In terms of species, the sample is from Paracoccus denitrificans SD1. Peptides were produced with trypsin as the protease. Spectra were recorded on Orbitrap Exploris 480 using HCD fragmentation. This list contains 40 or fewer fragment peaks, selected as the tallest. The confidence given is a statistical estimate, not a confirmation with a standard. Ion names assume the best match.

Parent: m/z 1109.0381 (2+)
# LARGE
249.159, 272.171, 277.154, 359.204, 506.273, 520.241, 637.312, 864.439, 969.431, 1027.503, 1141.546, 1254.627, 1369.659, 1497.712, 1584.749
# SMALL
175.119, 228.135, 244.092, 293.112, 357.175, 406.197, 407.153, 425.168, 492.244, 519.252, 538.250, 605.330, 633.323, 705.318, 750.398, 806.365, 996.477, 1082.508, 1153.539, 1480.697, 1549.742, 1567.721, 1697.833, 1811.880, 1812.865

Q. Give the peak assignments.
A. y1+ +R at 175.119, y2+ +P at 272.171, y3+ +S at 359.204, y4+ +F at 506.273, y5+ +M at 637.312, y6+ +I at 750.398, y7+ +N at 864.439, y8+ +Y at 1027.503, y9+ +N at 1141.546, y10+ +L at 1254.627, y11+ +D at 1369.659, y12+ +Q at 1497.712, y13+ +S at 1584.749, y14+ +L at 1697.833, y15+ +N at 1811.880, b2+ +LY at 277.154, b3+ +E at 406.197, b4+ +N at 520.241, b5+ +L at 633.323, y12-NH3+ at 1480.697, y13-NH3+ at 1567.721, a2+ at 249.159, a4+ at 492.244, a5+ at 605.330, int. NL at 228.135, int. EN at 244.092, int. YE at 293.112, int. ENL at 357.175, int. YEN at 407.153

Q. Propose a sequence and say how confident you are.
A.
#1 LYENLSQDLNYNIMFSPR: 99%

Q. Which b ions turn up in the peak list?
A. b2, b3, b4 and b5.

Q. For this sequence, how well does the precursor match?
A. That is an error of +2.0 ppm, since the calculated m/z is 1109.0359.